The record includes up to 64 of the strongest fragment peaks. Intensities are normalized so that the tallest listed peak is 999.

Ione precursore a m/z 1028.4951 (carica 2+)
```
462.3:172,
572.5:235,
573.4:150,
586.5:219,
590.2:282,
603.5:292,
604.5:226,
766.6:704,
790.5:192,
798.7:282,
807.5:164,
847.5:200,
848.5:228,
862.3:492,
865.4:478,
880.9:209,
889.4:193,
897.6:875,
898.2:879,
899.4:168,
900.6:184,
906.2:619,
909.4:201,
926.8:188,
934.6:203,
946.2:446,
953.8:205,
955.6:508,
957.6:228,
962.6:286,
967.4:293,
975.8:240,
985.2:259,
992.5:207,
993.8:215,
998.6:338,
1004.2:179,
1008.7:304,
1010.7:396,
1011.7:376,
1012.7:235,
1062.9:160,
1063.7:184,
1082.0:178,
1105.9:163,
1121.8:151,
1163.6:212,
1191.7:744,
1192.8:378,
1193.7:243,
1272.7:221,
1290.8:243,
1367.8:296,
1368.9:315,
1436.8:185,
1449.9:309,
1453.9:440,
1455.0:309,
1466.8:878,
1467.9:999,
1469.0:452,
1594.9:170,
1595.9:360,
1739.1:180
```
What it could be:
1) FLD(cam)GIYVSEKGTVQQADE (tentative)
2) (cam)-FLDGIYVSEKGTVQQADE (doubtful)
Observed mass: 2054.976 Da
Peak identities, assuming the first: 462.3: y4, 590.2: y5, 790.5: y7, 847.5: y8, 975.8: y9, 1191.7: y11, 1290.8: y12, 1453.9: y13, 603.5: b5, 766.6: b6, 865.4: b7, 1367.8: b12, 1466.8: b13, 1594.9: b14, 862.3: b15^2+, 897.6: b16^2+, 957.6: y9-H2O, 1272.7: y12-H2O, 1436.8: y13-NH3, 934.6: b8-H2O, 1063.7: b9-H2O, 1192.8: y11 M+1, 1368.9: b12 M+1, 1455.0: y13 M+1, 1467.9: b13 M+1

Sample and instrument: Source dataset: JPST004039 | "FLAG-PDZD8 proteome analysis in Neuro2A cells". Source species: Mus musculus. Sample details: strain: Neuro2A; material: cells; extract: anti-FLAG immunoprecipitate. Digest: trypsin. Note that the instrument was LTQ Orbitrap. Fragment masses are of low resolution, good to about 0.5 m/z.